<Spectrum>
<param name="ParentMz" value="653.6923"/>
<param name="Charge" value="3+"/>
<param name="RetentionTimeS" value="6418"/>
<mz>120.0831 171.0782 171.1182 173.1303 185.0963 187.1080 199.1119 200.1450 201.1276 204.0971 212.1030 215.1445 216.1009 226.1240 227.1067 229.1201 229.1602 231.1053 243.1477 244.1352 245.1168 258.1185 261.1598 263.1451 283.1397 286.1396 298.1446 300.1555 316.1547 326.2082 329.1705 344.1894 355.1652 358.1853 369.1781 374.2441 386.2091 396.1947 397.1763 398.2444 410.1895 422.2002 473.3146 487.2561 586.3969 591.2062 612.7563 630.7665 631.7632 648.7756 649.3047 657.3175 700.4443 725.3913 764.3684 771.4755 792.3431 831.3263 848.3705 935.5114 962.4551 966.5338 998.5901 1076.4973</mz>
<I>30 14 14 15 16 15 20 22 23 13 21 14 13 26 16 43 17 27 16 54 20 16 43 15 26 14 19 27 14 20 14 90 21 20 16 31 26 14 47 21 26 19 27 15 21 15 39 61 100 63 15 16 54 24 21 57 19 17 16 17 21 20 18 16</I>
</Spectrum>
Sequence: LSDGTTSEGLNLANLVLNK (very strong, 99%)
Molecular formula: C83H143N23O31 | Matched intensity: 29% | Bond coverage: 10 of 18 | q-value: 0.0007 | Neutral mass: 1958.055 Da
Identified fragments:
mz,ion
771.4755,y7
700.4443,y6
244.1352,y2-NH3
261.1598,y2
374.2441,y3
473.3146,y4
300.1555,int EGL
201.1276,b2
398.2444,int GLNL
586.3969,y5
355.1652,b4-H2O
298.1446,b3-H2O
998.5901,y9
848.3705,b9
243.1477,y2-H2O
173.1303,a2
316.1547,b3

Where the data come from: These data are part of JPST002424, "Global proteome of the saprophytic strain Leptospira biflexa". The study catalogues the global proteome of the saprophytic spirochete Leptospira biflexa serovar Patoc strain Patoc 1 (Paris). It compares the proteome with that of pathogenic Leptospira interrogans by orthology analysis. The runs are gel sections of SDS-PAGE lanes of L. biflexa protein samples. The sample: organism: Leptospira biflexa; strain: serovar Patoc strain Patoc 1 (Paris); fraction: gel section 11. Peptides were produced with trypsin as the protease. The spectra were recorded on Q Exactive.